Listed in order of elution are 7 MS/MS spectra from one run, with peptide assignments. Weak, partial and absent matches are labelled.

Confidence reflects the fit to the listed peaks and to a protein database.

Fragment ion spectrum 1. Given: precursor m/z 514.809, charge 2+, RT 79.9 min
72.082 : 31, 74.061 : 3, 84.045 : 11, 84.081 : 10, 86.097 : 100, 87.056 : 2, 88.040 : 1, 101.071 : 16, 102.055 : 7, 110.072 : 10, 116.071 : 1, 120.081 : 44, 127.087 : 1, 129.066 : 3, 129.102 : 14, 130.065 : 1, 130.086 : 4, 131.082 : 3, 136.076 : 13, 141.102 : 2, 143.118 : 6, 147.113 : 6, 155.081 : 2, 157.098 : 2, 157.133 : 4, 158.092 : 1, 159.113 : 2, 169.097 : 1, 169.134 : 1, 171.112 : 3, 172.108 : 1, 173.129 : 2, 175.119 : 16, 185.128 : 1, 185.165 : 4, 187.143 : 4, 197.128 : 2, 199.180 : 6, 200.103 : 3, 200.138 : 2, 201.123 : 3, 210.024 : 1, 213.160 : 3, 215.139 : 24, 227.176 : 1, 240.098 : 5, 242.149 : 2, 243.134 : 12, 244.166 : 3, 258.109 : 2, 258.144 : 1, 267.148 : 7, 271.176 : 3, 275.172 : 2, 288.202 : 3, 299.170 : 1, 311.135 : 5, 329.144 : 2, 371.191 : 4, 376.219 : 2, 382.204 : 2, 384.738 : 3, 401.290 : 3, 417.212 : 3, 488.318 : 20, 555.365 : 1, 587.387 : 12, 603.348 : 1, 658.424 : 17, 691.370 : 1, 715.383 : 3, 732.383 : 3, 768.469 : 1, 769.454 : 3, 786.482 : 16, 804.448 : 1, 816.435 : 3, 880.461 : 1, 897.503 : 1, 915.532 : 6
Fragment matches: 175.119 y1, 288.202 y2, 401.290 y3, 488.318 y4, 587.387 y5, 658.424 y6, 786.482 y7, 915.532 y8, 243.134 b2, 371.191 b3, 158.092 y1-NH3, 271.176 y2-NH3, 768.469 y7-H2O, 769.454 y7-NH3, 384.738 y7-H2O++, 215.139 a2, 143.118 AV-CO internal, 171.112 AV internal, 172.108 QA-CO internal, 173.129 SL-CO internal, 199.180 LL-CO internal, 200.103 QA internal, 201.123 SL internal, 227.176 LL internal, 240.098 EQ-H2O internal, 258.109 EQ internal, 258.144 AVS internal, 299.170 QAV internal, 311.135 EQA-H2O internal, 329.144 EQA internal, 72.082 immonium V, 84.045 immonium E-H2O, 86.097 immonium L/I, 101.071 immonium Q, 102.055 immonium E
Likeliest peptide: IEQAVSLLR, high, 99%
Modified residues: none
Share of listed intensity explained: 66%
Protein match: 2-hydroxyacyl-CoA lyase (LOC100778257, I1JHQ1)
Probably mixed in: FFELNTGAK/2 at m/z 513.77, with 147.113 y1, 275.172 y3, 376.219 y4, 603.348 y6, 732.383 y7

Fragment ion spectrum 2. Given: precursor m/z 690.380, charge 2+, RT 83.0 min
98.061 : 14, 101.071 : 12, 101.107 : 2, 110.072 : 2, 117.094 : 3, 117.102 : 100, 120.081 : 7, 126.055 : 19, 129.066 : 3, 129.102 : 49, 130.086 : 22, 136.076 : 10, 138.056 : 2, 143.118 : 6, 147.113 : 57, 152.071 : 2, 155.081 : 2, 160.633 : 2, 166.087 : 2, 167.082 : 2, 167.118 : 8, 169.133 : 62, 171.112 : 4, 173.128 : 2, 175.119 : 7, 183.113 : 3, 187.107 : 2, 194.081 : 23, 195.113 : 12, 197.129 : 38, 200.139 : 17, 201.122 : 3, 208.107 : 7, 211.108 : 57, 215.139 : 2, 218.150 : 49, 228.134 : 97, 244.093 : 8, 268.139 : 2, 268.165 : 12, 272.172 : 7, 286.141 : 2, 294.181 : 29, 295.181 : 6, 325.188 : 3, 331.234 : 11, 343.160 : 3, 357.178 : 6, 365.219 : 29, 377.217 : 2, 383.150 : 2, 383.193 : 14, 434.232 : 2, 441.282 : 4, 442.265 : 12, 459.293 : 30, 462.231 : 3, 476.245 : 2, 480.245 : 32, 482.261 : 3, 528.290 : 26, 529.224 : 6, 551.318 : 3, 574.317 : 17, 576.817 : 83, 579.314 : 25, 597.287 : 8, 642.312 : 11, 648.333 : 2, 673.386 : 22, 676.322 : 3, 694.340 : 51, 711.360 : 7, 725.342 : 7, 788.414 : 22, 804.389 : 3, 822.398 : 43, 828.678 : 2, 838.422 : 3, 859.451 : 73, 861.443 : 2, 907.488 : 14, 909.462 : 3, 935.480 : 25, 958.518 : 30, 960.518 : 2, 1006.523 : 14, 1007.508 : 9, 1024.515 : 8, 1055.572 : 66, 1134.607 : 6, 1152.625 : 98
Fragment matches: 147.113 y1, 218.150 y2, 331.234 y3, 459.293 y4, 574.317 y5, 673.386 y6, 788.414 y7, 859.451 y8, 958.518 y9, 1055.572 y10, 528.290 y10++, 1152.625 y11, 576.817 y11++, 228.134 b2, 325.188 b3, 129.102 y1-H2O, 130.086 y1-NH3, 201.122 y2-NH3, 441.282 y4-H2O, 442.265 y4-NH3, 1134.607 y11-H2O, 211.108 b2-NH3, 200.139 a2, 143.118 VA-CO internal, 167.118 PP-CO internal, 169.133 PV-CO internal, 171.112 VA internal, 195.113 PP internal, 197.129 PV internal, 244.093 DQ internal, 268.165 PVA internal, 286.141 VAD internal, 294.181 PPV internal, 343.160 VDQ internal, 357.178 DQL internal, 365.219 PPVA internal, 383.193 PVAD internal, 480.245 PPVAD internal, 482.261 PVADV internal, 579.314 PPVADV internal, 597.287 PVADVD internal, 101.071 immonium Q, 101.107 immonium K
Likeliest peptide: VQPPVADVDQLAK, high, 99%
Modified residues: none
Share of listed intensity explained: 72%
Protein match: monodehydroascorbate reductase (NADH) (LOC100500084, A0A0R0HR30)

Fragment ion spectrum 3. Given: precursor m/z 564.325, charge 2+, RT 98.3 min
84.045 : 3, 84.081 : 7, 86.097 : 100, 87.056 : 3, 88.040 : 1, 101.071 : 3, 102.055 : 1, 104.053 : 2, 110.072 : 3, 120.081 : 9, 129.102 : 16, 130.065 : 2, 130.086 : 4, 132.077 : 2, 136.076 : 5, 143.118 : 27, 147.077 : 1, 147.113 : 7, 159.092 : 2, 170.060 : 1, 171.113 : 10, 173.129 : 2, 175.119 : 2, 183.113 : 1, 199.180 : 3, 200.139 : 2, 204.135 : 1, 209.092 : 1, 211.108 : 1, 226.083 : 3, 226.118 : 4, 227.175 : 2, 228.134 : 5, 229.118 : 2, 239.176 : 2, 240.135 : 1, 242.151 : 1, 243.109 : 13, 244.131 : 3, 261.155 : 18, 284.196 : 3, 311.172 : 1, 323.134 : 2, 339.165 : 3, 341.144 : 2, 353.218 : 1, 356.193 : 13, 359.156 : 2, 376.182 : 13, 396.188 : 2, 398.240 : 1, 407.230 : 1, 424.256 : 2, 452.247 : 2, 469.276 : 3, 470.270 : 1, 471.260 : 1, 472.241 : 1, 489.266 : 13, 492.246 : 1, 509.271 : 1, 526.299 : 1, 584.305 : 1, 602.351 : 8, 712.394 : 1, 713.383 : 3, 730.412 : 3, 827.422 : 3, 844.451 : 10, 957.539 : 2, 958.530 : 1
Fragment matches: 147.113 y1, 261.155 y2, 376.182 y3, 489.266 y4, 602.351 y5, 730.412 y6, 844.451 y7, 957.539 y8, 171.113 b2, 284.196 b3, 398.240 b4, 526.299 b5, 129.102 y1-H2O, 130.086 y1-NH3, 244.131 y2-NH3, 359.156 y3-NH3, 471.260 y4-H2O, 472.241 y4-NH3, 712.394 y6-H2O, 713.383 y6-NH3, 827.422 y7-NH3, 470.270 y8-H2O++, 509.271 b5-NH3, 143.118 a2, 199.180 LI-CO internal, 200.139 IN-CO internal, 227.175 LI internal, 228.134 IN internal, 229.118 ID internal, 242.151 QI internal, 243.109 NQ internal, 356.193 INQ internal, 469.276 LINQ internal, 84.045 immonium Q-NH3, 84.081 immonium K-NH3, 86.097 immonium L/I, 87.056 immonium N, 88.040 immonium D, 101.071 immonium Q
Likeliest peptide: GLINQIIDNK, high, 99%
Modified residues: none
Share of listed intensity explained: 83%

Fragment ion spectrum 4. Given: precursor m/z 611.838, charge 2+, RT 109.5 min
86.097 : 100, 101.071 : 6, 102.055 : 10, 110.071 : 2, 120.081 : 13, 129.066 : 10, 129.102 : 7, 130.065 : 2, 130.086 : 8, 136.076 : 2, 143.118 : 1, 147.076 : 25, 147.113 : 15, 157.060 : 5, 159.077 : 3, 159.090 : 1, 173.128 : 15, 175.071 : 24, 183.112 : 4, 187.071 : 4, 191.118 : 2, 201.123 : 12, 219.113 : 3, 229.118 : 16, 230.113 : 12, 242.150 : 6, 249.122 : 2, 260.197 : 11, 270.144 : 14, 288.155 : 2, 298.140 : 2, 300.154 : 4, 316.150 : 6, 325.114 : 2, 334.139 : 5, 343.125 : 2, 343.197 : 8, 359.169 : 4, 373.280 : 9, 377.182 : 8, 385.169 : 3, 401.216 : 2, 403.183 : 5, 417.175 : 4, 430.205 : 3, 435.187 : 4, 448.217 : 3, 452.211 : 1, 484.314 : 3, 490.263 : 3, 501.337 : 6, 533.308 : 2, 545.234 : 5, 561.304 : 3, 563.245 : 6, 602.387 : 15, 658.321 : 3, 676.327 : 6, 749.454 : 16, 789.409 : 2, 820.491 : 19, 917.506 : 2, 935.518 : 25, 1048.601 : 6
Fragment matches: 147.113 y1, 260.197 y2, 373.280 y3, 501.337 y4, 602.387 y5, 749.454 y6, 820.491 y7, 935.518 y8, 1048.601 y9, 175.071 b2, 288.155 b3, 403.183 b4, 129.102 y1-H2O, 130.086 y1-NH3, 484.314 y4-NH3, 917.506 y8-H2O, 157.060 b2-H2O, 270.144 b3-H2O, 385.169 b4-H2O, 147.076 a2, 159.077 DA-CO internal, 173.128 SL-CO internal, 183.112 SL-H2O internal, 187.071 DA internal, 191.118 AF-CO internal, 201.123 SL internal, 219.113 AF internal, 229.118 LD internal, 230.113 TQ internal, 242.150 QI internal, 249.122 FT internal, 298.140 SLD-H2O internal, 300.154 LDA internal, 316.150 SLD internal, 334.139 DAF internal, 343.197 TQI internal, 359.169 FTQ-H2O internal, 377.182 FTQ internal, 435.187 DAFT internal, 448.217 AFTQ internal, 490.263 FTQI internal, 86.097 immonium L/I, 101.071 immonium Q, 120.081 immonium F
Likeliest peptide: SSLDAFTQILK, high, 99%
Modified residues: none
Share of listed intensity explained: 87%

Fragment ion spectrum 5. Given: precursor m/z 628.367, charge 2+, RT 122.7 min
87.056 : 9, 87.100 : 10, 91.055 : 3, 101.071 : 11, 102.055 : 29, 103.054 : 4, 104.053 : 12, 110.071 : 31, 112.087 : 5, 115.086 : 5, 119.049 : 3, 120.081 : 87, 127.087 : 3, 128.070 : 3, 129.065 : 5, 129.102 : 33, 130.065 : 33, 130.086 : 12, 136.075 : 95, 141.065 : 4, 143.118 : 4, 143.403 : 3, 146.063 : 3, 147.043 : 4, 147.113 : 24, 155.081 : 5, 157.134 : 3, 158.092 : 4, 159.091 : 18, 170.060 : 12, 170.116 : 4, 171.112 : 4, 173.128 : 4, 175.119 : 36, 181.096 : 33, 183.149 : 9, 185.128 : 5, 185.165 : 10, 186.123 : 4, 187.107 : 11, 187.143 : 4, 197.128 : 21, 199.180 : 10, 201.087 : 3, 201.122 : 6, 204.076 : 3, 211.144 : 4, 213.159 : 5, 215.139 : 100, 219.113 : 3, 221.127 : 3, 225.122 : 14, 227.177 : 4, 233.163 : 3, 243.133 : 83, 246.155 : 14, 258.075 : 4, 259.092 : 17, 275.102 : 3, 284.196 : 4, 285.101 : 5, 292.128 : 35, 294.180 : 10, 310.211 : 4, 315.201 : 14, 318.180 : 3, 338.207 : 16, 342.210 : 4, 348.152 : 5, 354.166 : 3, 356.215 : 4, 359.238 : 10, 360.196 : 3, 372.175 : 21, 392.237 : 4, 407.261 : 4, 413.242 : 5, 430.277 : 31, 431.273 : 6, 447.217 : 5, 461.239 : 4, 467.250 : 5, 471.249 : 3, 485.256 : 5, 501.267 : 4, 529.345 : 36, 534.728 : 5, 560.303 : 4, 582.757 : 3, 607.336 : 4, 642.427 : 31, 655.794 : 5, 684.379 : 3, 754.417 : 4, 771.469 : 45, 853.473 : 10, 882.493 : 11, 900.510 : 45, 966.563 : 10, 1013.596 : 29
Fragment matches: 175.119 y1, 246.155 y2, 359.238 y3, 430.277 y4, 529.345 y5, 642.427 y6, 771.469 y7, 900.510 y8, 1013.596 y9, 243.133 b2, 356.215 b3, 485.256 b4, 158.092 y1-NH3, 342.210 y3-NH3, 882.493 y8-H2O, 225.122 b2-H2O, 338.207 b3-H2O, 467.250 b4-H2O, 102.055 a1, 215.139 a2, 143.118 VA-CO internal, 157.134 AI-CO internal, 171.112 VA internal, 185.128 AI internal, 185.165 LV-CO internal, 199.180 LL-CO internal, 213.159 LV internal, 227.177 LL internal, 259.092 EE internal, 284.196 LVA internal, 354.166 LEE-H2O internal, 372.175 LEE internal, 112.087 immonium R-NH3
Likeliest peptide: ELLEELVAIAR, high, 99%
Modified residues: none
Share of listed intensity explained: 47%

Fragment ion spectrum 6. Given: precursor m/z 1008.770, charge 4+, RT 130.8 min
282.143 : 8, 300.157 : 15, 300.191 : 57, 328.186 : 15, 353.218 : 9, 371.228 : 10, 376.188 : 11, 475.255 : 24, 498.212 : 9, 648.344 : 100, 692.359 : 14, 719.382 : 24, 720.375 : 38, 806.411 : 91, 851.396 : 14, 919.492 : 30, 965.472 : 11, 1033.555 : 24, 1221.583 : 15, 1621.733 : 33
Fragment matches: 648.344 y5, 719.382 y6, 806.411 y7, 919.492 y8, 1621.733 y15, 300.191 b3, 328.186 LVD internal, 376.188 DFL internal, 475.255 LVDF internal
Likeliest peptide: SVLVDFLVGAGIKPTSIVSYNHLGNNDGMNLSAPQTFR, low, 60%

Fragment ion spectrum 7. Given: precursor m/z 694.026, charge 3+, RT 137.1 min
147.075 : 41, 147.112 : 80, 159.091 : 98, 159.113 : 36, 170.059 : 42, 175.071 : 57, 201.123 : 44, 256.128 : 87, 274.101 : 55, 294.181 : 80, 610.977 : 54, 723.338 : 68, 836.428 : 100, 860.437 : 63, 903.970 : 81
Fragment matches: 147.112 y1, 294.181 y2, 723.338 y5, 836.428 y6, 860.437 y14++, 903.970 y15++, 175.071 b2, 256.128 b3-H2O, 147.075 a2, 274.101 SEG internal, 159.091 immonium W
Likeliest peptide: SSVSEGLKVEDILENWFK, fairly high, 90%
Modified residues: none
Share of listed intensity explained: 82%

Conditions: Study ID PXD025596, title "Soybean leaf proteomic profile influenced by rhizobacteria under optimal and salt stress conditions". Material from Glycine max was analysed. Soybean seeds were inoculated with the rhizobacteria Rhizobium sp. SL42, Hydrogenophaga sp. SL48, or both, with or without Bradyrhizobium japonicum, and grown under optimal or 150 mM NaCl conditions. Leaf proteomes were compared between inoculated and control plants to study growth promotion and salt stress responses. The sample: material: leaf; setting: growth chamber, vermiculite; time: 28 days after planting. Digestion was done with trypsin. Spectrometer: Q Exactive HF.